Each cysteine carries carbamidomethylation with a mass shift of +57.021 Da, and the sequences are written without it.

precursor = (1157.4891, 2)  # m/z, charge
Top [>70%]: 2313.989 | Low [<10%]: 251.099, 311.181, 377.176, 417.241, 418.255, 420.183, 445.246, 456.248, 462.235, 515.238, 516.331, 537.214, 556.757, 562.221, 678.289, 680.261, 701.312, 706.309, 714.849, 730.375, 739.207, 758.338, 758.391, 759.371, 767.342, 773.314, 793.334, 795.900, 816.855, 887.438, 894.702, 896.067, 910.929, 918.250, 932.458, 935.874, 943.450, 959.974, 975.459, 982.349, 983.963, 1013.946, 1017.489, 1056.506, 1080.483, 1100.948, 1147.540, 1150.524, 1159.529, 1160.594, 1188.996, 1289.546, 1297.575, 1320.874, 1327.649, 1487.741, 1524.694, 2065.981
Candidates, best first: {"LPAYPESFDQDTEDDEWEK": "possible"}
Neutral mass: 2312.964 Da
Marked peaks:
y3: 462.235
y5: 706.309
y18²⁺: 1100.948
b4: 445.246
b8-H2O: 887.438

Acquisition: The origin of the sample is Homo sapiens. Proteins were cut into peptides with trypsin. Run on timsTOF Pro. Processing: isotope clusters collapsed and converted to charge 1; other peaks left as measured.